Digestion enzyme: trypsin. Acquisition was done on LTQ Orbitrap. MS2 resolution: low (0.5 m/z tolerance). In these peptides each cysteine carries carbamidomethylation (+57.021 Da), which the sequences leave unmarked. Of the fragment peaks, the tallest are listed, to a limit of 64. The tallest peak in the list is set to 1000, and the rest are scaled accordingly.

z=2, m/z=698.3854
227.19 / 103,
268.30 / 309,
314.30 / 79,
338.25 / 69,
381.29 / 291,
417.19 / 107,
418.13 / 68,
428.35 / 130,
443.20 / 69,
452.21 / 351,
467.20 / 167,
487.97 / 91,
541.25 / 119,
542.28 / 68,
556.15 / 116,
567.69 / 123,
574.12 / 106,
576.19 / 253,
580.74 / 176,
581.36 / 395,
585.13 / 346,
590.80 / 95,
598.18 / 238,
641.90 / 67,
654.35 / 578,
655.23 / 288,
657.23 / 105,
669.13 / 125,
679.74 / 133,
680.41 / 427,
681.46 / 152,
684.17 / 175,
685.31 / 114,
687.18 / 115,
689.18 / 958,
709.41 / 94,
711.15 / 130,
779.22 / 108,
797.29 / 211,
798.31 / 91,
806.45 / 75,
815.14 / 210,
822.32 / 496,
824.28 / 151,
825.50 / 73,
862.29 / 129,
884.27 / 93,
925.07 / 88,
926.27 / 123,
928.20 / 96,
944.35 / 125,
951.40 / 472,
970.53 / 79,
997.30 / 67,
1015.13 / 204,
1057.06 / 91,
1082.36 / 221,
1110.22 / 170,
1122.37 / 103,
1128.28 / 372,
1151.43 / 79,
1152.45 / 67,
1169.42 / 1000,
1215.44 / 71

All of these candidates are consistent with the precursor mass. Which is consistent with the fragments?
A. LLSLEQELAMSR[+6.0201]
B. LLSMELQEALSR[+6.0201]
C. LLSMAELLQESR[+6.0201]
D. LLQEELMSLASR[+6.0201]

Candidate B: LLSMELQEALSR[+6.0201]. Series b and y, matched ions: 14 for A, 21 for B, 11 for C and 10 for D.

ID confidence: 99%
Marked peaks: 268.30: y2; 381.29: y3; 452.21: y4; 581.36: y5; 709.41: y6; 822.32: y7; 951.40: y8; 1082.36: y9; 1169.42: y10; 585.13: y10(2+); 641.90: y11(2+); 227.19: b2; 314.30: b3; 574.12: b5; 687.18: b6; 815.14: b7; 944.35: b8; 1128.28: b10; 1215.44: b11; 1151.43: y10-H2O; 556.15: b5-H2O; 669.13: b6-H2O; 797.29: b7-H2O; 926.27: b8-H2O; 997.30: b9-H2O; 417.19: a4; 689.18: precursor-H2O(2+); 798.31: b7-H2O isotope